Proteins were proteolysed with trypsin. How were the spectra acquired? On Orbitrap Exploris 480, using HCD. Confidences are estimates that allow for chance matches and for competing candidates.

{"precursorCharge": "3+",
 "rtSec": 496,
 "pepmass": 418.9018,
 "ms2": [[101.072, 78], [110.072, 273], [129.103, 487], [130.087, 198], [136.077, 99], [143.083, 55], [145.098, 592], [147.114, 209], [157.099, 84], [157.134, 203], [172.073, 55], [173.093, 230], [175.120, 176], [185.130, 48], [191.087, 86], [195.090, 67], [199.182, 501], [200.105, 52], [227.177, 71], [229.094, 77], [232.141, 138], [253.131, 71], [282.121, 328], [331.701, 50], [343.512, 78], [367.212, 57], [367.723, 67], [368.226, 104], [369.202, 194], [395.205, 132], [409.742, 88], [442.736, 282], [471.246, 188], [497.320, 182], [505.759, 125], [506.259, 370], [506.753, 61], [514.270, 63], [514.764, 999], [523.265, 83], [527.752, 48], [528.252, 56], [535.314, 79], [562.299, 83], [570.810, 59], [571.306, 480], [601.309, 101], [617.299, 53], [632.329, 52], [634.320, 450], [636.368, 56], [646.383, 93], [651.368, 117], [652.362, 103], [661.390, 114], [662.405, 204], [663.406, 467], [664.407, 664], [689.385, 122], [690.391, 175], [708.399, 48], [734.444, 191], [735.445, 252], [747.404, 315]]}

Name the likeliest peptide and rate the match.
LLSGHIQHHGR 99%

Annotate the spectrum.
514.764 (y9²⁺), 199.182 (a2), 571.306 (y10²⁺), 634.320 (y5), 506.259 (y4), 282.121 (internal SGH), 747.404 (y6), 442.736 (y7²⁺), 110.072 (H immonium), 369.202 (y3), 471.246 (y8²⁺), 175.120 (y1), 232.141 (y2), 395.205 (internal LSGH), 505.759 (y9-H2O²⁺), 562.299 (y10-H2O²⁺), 343.512 (y9³⁺), 101.072 (Q immonium), 227.177 (b2), 195.090 (internal GH), 617.299 (y5-NH3)